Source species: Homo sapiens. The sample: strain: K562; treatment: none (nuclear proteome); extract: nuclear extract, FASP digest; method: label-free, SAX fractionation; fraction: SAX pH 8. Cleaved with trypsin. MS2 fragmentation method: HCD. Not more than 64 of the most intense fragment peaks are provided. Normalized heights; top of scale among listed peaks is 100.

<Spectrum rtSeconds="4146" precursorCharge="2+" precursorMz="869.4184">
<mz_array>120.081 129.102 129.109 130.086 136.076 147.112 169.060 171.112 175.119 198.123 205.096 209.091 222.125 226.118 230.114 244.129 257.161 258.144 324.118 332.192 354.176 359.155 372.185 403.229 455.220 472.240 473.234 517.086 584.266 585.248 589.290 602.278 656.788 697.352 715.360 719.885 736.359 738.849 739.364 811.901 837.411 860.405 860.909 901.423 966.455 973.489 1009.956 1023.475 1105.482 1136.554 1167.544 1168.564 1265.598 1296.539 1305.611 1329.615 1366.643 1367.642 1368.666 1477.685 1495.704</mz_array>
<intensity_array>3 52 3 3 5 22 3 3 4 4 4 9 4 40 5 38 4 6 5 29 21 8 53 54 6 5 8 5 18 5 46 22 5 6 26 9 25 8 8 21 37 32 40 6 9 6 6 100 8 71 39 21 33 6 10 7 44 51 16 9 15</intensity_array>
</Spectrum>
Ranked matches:
1. DKQTELGETFGEAGQK (very high, 99%)
Chemical formula: C73H116N20O29
Error: +0.3 ppm
Cleavages seen: 13 of 15
Protein: Mediator of RNA polymerase II transcription subunit 13 (MED13, Q9UHV7)
Neutral mass: 1736.822 Da
Order not fixed by the main ion series: G11-E12, G14-Q15
Fragment annotation:
120.081	immonium F
129.102	y1-H2O
130.086	y1-NH3
147.112	y1
171.112	internal LG
205.096	internal FG
226.118	b2-H2O
230.114	internal QT
244.129	b2
257.161	y2-H2O
258.144	y2-NH3
332.192	y3
354.176	b3-H2O
359.155	internal QTE
372.185	b3
403.229	y4
455.220	b4-H2O
472.240	internal QTEL
473.234	b4
584.266	b5-H2O
585.248	b5-NH3
589.290	y6
602.278	b5
697.352	b6-H2O
715.360	b6
736.359	y7
738.849	y14-H2O²⁺
811.901	y15²⁺
837.411	y8
860.405	precursor-H2O²⁺
860.909	precursor-NH3²⁺
901.423	b8
966.455	y9
1023.475	y10
1136.554	y11
1265.598	y12
1366.643	y13
1367.642	y13 13C
1477.685	y14-NH3